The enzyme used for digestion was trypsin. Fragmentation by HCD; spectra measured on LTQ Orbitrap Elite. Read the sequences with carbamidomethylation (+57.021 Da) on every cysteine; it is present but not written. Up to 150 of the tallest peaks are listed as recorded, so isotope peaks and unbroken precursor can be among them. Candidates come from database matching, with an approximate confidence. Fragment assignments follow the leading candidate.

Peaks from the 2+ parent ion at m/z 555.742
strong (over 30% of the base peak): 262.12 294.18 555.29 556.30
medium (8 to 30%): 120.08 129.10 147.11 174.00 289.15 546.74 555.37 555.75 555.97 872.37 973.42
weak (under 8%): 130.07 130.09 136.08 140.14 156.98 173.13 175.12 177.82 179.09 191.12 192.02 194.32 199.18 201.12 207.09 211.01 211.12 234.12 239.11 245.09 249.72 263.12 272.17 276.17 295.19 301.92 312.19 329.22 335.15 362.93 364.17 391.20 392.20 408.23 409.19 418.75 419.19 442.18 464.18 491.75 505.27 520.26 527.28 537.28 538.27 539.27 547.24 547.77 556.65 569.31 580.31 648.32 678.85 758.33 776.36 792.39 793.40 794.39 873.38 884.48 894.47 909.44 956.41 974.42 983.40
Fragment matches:
y1 175.12
y2 335.15
y5 758.33
y6 872.37
y7 973.42
b2 239.11
a2 211.12
prec-H2O(2+) 546.74
internal NFF 409.19
Imm-F 120.08
prec-H2O(2+) iso1 547.24
y6 iso1 873.38
y7 iso1 974.42
Candidate sequences:
- HTNFFECR, near certain, 99%
Modified residues: only the fixed ones
Matched intensity: 17%
Measured neutral mass: 1109.469 Da